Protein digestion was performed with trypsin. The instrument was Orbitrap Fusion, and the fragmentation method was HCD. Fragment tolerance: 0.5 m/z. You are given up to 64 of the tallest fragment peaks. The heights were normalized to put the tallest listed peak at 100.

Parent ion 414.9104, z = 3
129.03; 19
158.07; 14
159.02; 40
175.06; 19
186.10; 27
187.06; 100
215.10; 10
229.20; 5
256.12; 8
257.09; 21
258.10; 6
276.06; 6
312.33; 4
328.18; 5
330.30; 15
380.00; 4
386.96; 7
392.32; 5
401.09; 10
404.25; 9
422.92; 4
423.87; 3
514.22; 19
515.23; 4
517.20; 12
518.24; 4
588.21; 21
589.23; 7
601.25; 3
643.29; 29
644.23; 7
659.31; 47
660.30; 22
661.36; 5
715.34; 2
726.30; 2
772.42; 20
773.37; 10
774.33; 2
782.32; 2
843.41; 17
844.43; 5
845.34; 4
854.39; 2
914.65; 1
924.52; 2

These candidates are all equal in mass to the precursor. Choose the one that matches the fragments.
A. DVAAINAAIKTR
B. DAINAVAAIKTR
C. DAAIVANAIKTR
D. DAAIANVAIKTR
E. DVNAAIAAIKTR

E: DVNAAIAAIKTR.

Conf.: very strong
Peak labels:
* 158.07 = y1-17
* 175.06 = y1
* 187.06 = a2
* 215.10 = b2
* 276.06 = y2
* 328.18 = b7^2
* 330.30 = y6^2
* 404.25 = y3
* 517.20 = y4
* 518.24 = y4 isotope
* 588.21 = y5
* 589.23 = y5 isotope
* 659.31 = y6
* 660.30 = y6 isotope
* 726.30 = b8
* 772.42 = y7
* 773.37 = y7 isotope
* 843.41 = y8
* 844.43 = y8 isotope